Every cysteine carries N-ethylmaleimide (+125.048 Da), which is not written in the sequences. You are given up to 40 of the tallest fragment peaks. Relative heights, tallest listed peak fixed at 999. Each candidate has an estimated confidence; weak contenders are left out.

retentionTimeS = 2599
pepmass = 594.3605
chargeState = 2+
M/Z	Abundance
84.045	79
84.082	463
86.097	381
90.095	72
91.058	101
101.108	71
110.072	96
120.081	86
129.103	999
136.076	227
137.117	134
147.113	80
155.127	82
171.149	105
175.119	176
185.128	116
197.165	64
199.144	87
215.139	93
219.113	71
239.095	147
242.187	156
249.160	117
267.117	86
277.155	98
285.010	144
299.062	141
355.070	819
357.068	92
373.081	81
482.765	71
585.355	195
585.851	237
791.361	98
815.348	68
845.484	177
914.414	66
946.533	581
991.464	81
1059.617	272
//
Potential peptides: {"KLTSTQLLQR": "fairly high"}
Precursor mass error: +2.6 ppm
Backbone bonds with an ion: 4 of 9
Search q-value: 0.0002
What each peak is: immonium Q-NH3 = 84.05, immonium K-NH3 = 84.08, immonium L/I = 86.10, a1+ = 101.11, y1+ = 175.12, b2+ = 242.19, precursor-H2O++ = 585.36, precursor-NH3++ = 585.85, y7+ = 845.48, y8+ = 946.53, y9+ = 1059.62

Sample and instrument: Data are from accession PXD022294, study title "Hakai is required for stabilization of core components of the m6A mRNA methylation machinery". Origin (species): Drosophila melanogaster. Recorded for this sample: strain: S2R+; material: cells; silac mix: Hakai knockdown (heavy) vs lacZ control knockdown (light), forward. Proteins were subjected to digestion with trypsin. Instrument: Q Exactive Plus, HCD.